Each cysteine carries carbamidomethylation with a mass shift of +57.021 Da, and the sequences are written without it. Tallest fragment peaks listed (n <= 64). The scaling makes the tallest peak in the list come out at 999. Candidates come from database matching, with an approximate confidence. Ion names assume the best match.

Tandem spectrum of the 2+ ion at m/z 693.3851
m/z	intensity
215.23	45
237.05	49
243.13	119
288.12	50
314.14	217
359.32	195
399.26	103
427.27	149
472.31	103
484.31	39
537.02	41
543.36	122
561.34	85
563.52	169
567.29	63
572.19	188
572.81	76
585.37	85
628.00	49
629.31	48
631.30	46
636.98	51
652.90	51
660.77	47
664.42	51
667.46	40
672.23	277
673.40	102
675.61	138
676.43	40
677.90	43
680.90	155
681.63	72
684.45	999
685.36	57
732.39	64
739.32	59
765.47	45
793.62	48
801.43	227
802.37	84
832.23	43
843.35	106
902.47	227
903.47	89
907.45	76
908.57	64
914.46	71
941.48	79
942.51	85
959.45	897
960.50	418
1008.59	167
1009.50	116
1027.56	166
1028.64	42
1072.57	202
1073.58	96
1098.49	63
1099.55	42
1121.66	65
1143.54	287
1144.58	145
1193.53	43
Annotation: 215.23: a2, 243.13: b2, 288.12: y2, 314.14: b3, 359.32: y3, 399.26: a4, 427.27: b4, 472.31: y4, 484.31: b5, 537.02: y10(2+), 543.36: y5, 563.52: y11-H2O(2+), 567.29: b6-H2O, 585.37: b6, 636.98: y12(2+), 684.45: precursor-H2O(2+), 801.43: y7, 802.37: y7 iso1, 843.35: b8, 902.47: y8, 903.47: y8 iso1, 914.46: b9, 941.48: y9-H2O, 942.51: y9-NH3, 959.45: y9, 960.50: y9 iso1, 1027.56: b10, 1028.64: b10 iso1, 1072.57: y10, 1073.58: y10 iso1, 1098.49: b11, 1099.55: b11 iso1, 1143.54: y11, 1144.58: y11 iso1, 1193.53: b12-H2O
Proposed peptide: LEALGTEEALALR (0.99)
Modified residues: none
Chemical formula: C60H104N16O21
Monoisotopic mass: 1384.7562 Da
Precursor error: -0.4 ppm
Matched intensity: 72%
Bonds covered: 10 of 12
Protein match: Transaldolase (KP509_30G056600, A0A8T2R3M2)
Order not shown by the fragments: L12-R13

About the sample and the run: The analysed material came from Ceratopteris richardii. Sample conditions: run type: fraction series; material: frond extract; extract: native extract, size exclusion chromatography. Proteolysis was carried out with trypsin. The instrument used was Orbitrap Fusion. Expect fragment mass errors of up to 0.5 m/z.